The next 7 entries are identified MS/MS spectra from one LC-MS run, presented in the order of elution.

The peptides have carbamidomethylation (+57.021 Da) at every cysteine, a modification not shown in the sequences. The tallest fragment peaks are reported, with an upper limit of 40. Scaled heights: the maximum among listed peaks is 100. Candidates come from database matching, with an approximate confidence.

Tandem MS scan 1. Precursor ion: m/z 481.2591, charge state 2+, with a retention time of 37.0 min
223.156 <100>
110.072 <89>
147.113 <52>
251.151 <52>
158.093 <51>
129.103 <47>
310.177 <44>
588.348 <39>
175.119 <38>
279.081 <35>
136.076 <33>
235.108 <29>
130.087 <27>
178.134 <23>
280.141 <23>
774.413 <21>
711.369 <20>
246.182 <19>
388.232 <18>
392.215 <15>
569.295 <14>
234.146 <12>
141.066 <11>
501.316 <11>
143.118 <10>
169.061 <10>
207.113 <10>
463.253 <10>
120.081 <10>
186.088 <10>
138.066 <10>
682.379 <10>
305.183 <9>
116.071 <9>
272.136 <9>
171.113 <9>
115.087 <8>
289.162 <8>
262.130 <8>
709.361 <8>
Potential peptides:
1) HITFASGTK, very strong, 99%
Chemical formula: C43H68N12O13
Share of listed intensity explained: 44%
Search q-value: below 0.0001
Identified fragments:
* 147.113 = y1
* 305.183 = y3
* 392.215 = y4
* 463.253 = y5
* 711.369 = y7
* 251.151 = b2
* 129.103 = y1-18
* 130.087 = y1-17
* 223.156 = a2
* 110.072 = immonium H
* 120.081 = immonium F
Looks chimeric with: ANGESLVNR (2+), giving y1 175.119, b2 186.088, y2 289.162, y3 388.232, y4 501.316, y5 588.348, y7 774.413

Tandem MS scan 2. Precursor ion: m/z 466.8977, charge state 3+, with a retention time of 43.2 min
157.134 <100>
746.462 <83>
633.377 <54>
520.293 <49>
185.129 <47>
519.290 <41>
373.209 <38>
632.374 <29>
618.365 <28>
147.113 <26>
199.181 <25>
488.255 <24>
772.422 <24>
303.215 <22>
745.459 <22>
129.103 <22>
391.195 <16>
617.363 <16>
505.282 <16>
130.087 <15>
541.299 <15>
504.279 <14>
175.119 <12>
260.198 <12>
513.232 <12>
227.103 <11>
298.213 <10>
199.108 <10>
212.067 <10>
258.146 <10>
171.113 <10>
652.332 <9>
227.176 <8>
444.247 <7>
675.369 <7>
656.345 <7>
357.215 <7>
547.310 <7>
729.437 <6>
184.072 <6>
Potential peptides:
1) NNNFHPGASAEIK, strong, 90%
Chemical formula: C60H91N19O20
Share of listed intensity explained: 14%
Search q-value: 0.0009
Identified fragments:
* 147.113 = y1
* 260.198 = y2
* 547.310 = y5
* 675.369 = y7
* 772.422 = y8
* 129.103 = y1-18
* 130.087 = y1-17
* 212.067 = b2-17
Looks chimeric with: KEVMPAPTPAPEK (3+), giving b2 258.146, b3 357.215, y3 373.209, y4 444.247, b4 488.255, y5 541.299, b6 656.345

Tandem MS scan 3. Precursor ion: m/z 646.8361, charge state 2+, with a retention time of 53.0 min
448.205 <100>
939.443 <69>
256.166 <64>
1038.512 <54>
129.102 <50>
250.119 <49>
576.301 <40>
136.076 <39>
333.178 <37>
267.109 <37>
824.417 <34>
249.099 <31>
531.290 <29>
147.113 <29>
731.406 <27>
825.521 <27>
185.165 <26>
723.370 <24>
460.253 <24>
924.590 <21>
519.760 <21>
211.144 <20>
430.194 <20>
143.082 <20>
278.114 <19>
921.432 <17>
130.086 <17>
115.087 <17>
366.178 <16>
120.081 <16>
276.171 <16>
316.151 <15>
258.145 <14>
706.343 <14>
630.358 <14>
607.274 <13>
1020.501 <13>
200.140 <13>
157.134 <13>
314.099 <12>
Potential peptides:
1) NYGNITVAGGAQK, very strong, 99%
Chemical formula: C55H89N17O19
Share of listed intensity explained: 28%
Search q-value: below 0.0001
Identified fragments:
* 147.113 = y1
* 460.253 = y5
* 531.290 = y6
* 630.358 = y7
* 731.406 = y8
* 278.114 = b2
* 129.102 = y1-18
* 130.086 = y1-17
* 258.145 = y2-17
* 250.119 = a2
* 136.076 = immonium Y

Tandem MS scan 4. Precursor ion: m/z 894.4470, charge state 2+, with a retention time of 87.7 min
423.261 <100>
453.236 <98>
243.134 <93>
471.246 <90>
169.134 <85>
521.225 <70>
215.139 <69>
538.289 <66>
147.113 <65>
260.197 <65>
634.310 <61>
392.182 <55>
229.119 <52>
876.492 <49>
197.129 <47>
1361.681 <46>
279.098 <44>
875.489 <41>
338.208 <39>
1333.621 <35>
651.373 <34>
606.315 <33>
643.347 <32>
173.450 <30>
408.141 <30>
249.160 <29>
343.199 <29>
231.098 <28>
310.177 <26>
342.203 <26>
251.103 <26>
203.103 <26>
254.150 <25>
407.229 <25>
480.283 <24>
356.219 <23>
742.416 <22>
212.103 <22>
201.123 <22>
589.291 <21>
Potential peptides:
1) TEPVGCTSTIVYGLYK, very strong, 99%
Chemical formula: C80H126N18O26S
Share of listed intensity explained: 22%
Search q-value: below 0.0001
Identified fragments:
* 147.113 = y1
* 310.177 = y2
* 423.261 = y3
* 480.283 = y4
* 643.347 = y5
* 742.416 = y6
* 1361.681 = y12
* 231.098 = b2
* 203.103 = a2
* 254.150 = internal PVG

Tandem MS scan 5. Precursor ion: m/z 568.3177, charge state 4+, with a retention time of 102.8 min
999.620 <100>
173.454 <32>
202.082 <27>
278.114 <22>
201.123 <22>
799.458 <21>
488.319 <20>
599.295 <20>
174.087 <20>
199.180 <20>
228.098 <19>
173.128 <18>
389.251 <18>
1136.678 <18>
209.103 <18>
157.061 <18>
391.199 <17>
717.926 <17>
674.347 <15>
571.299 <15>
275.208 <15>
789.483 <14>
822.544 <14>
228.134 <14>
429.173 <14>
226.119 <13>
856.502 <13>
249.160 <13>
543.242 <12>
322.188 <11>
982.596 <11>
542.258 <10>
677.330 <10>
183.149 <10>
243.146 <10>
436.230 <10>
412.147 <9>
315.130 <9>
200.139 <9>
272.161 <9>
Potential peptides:
1) NSSSALLYNLAHPITSIVNKK, strong, 90%
Chemical formula: C101H168N28O31
Share of listed intensity explained: 67%
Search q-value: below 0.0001
Identified fragments:
* 275.208 = y2
* 389.251 = y3
* 488.319 = y4
* 789.483 = y7
* 999.620 = y9
* 1136.678 = y10
* 717.926 = y13^2
* 799.458 = y14^2
* 202.082 = b2
* 982.596 = y9-17
* 429.173 = b5-18
* 542.258 = b6-18
* 543.242 = b6-17
* 174.087 = a2
* 173.128 = internal SI-28
* 200.139 = internal NL-28
* 201.123 = internal SI
* 209.103 = internal AH
* 228.134 = internal NL
* 243.146 = internal NK
* 272.161 = internal SAL
* 278.114 = internal YN
* 322.188 = internal LAH
* 391.199 = internal LYN
* 436.230 = internal NLAH

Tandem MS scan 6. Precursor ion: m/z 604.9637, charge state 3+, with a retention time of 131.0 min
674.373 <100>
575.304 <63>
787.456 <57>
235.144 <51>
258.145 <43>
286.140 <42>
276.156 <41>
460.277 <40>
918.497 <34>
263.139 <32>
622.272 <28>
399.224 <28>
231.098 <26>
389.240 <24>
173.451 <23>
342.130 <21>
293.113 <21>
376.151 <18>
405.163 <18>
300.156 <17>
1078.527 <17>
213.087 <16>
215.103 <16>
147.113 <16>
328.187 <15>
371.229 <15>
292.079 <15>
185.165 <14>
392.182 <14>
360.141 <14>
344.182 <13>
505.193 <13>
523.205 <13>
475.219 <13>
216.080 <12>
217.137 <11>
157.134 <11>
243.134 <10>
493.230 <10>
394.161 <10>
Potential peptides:
1) VYETEICMLVDAIEK, very strong, 99%
Chemical formula: C79H129N17O27S2
Share of listed intensity explained: 92%
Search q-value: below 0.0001
Identified fragments:
* 147.113 = y1
* 276.156 = y2
* 389.240 = y3
* 460.277 = y4
* 575.304 = y5
* 674.373 = y6
* 787.456 = y7
* 918.497 = y8
* 1078.527 = y9
* 263.139 = b2
* 392.182 = b3
* 493.230 = b4
* 622.272 = b5
* 258.145 = y2-18
* 371.229 = y3-18
* 475.219 = b4-18
* 235.144 = a2
* 213.087 = internal ET-18
* 215.103 = internal VD
* 231.098 = internal ET
* 243.134 = internal EI
* 286.140 = internal VDA
* 292.079 = internal CM
* 293.113 = internal YE
* 300.156 = internal DAI
* 328.187 = internal LVD
* 342.130 = internal ETE-18
* 344.182 = internal TEI
* 360.141 = internal ETE
* 376.151 = internal YET-18
* 394.161 = internal YET
* 399.224 = internal LVDA
* 405.163 = internal ICM
* 523.205 = internal YETE

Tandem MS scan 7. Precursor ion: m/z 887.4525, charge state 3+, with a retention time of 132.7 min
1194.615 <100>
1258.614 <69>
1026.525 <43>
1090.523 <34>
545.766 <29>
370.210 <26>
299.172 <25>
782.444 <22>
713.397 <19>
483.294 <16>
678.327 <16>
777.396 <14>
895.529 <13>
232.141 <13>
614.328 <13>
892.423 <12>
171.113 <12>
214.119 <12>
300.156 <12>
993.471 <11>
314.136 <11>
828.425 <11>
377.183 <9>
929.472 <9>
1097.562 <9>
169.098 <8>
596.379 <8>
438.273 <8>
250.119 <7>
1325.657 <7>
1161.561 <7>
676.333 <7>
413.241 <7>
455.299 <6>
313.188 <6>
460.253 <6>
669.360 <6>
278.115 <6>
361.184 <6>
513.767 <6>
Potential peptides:
1) GIQALLDAIVNYMPAPTDVAM(+15.99)VEGR, very strong, 99%
Chemical formula: C116H190N30O37S2
Share of listed intensity explained: 97%
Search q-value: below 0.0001
Identified fragments:
* 232.141 = y2
* 361.184 = y3
* 460.253 = y4
* 678.327 = y6
* 777.396 = y7
* 892.423 = y8
* 993.471 = y9
* 1090.523 = y10
* 545.766 = y10^2
* 1161.561 = y11
* 1258.614 = y12
* 171.113 = b2
* 299.172 = b3
* 370.210 = b4
* 483.294 = b5
* 596.379 = b6
* 782.444 = b8
* 895.529 = b9
* 614.328 = y6-64
* 713.397 = y7-64
* 828.425 = y8-64
* 929.472 = y9-64
* 1026.525 = y10-64
* 513.767 = y10-64^2
* 1097.562 = y11-64
* 1194.615 = y12-64
* 1325.657 = y13-64
* 455.299 = a5
* 169.098 = internal PA
* 214.119 = internal VN
* 250.119 = internal NY-28
* 278.115 = internal NY
* 300.156 = internal LDA
* 313.188 = internal IQA
* 314.136 = internal PTD
* 377.183 = internal VNY
* 413.241 = internal ALLD

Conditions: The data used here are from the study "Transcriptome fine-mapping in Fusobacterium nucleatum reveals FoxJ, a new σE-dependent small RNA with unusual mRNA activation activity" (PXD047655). Sample origin: Fusobacterium nucleatum subsp. nucleatum ATCC 23726. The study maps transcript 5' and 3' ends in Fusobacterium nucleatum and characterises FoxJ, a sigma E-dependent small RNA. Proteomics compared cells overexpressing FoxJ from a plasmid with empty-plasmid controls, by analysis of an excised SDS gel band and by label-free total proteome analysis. Gel band excision with in-gel trypsin digestion, or reduction/alkylation, acetone precipitation, Lys-C/trypsin digestion of total protein; nanoLC-MS/MS on Orbitrap Fusion ETD with EASY-nLC 1000; MaxQuant label-free quantification. The sample: strain: ATCC 23726; material: cells; genome: NZ_CP028109.1. Cleaved with trypsin. Mass spectrometer Orbitrap Fusion, fragmentation HCD.